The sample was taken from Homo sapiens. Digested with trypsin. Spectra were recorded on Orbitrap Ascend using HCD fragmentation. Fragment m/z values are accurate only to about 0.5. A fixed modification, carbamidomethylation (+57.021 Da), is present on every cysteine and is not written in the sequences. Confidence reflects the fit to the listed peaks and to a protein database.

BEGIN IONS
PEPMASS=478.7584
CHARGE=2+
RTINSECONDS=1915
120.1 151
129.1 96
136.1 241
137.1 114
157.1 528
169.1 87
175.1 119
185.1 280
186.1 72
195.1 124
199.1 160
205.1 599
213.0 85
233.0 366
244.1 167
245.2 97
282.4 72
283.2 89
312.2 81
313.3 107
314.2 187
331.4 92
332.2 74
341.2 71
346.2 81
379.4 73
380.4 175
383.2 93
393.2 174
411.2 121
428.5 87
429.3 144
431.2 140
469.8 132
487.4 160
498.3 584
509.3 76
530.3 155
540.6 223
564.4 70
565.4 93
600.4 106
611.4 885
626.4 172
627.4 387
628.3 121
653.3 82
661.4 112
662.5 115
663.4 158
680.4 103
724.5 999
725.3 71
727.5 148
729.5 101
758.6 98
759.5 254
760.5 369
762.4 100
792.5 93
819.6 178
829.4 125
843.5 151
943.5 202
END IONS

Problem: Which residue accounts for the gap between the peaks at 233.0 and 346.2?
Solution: gap=113.2; residue=leucine or isoleucine (L/I); residue mass=113.1

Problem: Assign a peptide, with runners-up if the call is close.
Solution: TMIISPER(+10) [99%]

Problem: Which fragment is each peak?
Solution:
185.1,y1
205.1,a2
233.0,b2
314.2,y2
346.2,b3
393.2,y3-H2O
411.2,y3
431.2,a4
469.8,precursor-H2O 2+
498.3,y4
611.4,y5
724.5,y6
725.3,y6 M+1

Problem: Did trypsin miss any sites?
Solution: No missed sites.

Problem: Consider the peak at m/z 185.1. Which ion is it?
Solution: Identity of m/z 185.1: y1 - the last residue (R), charge 1+.

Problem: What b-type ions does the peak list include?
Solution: b2 and b3.

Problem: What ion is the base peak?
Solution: The signal at m/z 724.5 corresponds to y6, namely the last 6 residues (IISPER), charge 1+.